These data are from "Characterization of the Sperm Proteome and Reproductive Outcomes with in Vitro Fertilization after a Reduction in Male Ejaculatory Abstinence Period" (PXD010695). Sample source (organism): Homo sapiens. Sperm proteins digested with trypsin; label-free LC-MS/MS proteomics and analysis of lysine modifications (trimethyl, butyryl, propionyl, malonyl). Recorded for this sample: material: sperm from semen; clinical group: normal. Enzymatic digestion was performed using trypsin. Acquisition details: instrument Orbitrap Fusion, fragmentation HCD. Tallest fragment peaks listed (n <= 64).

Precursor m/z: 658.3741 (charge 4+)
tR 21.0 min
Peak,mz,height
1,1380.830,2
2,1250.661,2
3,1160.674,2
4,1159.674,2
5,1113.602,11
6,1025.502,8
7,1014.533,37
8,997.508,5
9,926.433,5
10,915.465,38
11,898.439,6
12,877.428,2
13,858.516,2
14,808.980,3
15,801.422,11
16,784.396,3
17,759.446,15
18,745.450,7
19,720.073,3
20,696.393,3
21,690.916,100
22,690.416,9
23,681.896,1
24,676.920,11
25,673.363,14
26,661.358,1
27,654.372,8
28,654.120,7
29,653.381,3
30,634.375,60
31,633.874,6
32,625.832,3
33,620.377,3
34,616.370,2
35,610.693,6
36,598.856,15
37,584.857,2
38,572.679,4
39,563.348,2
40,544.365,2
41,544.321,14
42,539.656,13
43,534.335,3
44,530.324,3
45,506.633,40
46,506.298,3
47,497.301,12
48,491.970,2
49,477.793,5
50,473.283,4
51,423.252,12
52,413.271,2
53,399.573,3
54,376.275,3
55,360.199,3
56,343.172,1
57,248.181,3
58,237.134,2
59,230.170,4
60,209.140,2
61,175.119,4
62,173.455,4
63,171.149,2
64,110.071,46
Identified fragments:
m/z 175.12: y1 +R
m/z 360.20: y3 +NA
m/z 473.28: y4 +L
m/z 544.32: y5 +A
m/z 673.36: y6 +E
m/z 801.42: y7 +Q
m/z 915.47: y8 +N
m/z 1014.53: y9 +V
m/z 1113.60: y10 +V
m/z 1250.66: y11 +H
m/z 625.83: y11 2+
m/z 413.27: b3 2+ +[TMT6plex]-TK[TMT6plex]H
m/z 477.79: b4 2+ +E
m/z 534.34: b5 2+ +L
m/z 598.86: b6 2+ +E
m/z 399.57: b6 3+
m/z 634.38: b7 2+ +A
m/z 423.25: b7 3+
m/z 1380.83: b8 +L
m/z 690.92: b8 2+
m/z 759.45: b9 2+ +H
m/z 506.63: b9 3+
m/z 808.98: b10 2+ +V
m/z 539.66: b10 3+
m/z 858.52: b11 2+ +V
m/z 572.68: b11 3+
m/z 610.69: b12 3+ +N
m/z 653.38: b13 3+ +Q
m/z 696.39: b14 3+ +E
m/z 720.07: b15 3+ +A
m/z 343.17: y3-NH3
m/z 784.40: y7-NH3
m/z 898.44: y8-NH3
m/z 997.51: y9-NH3
m/z 654.12: precursor-NH3 4+
m/z 209.14: internal HV-CO
m/z 237.13: internal HV
m/z 110.07: imm H
m/z 230.17: tag ion
m/z 654.37: precursor-NH3 4+ isotope
Call: [TMT6plex]-TK[TMT6plex]HELEALHVVNQEALNAR - high
PTMs: a TMT 6/10/11-plex tag on the N-terminus and a TMT 6/10/11-plex tag on K2 | Formula: C109[13C]8H194N32[15N]2O34 | Monoisotopic mass: 2629.4706 Da | Backbone bonds with an ion: 15 of 18 | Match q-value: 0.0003 | Source protein: Outer dynein arm-docking complex subunit 3 (ODAD3, A5D8V7) | Taxon: Homo sapiens | Order not shown by the fragments: T1-H3, N17-A18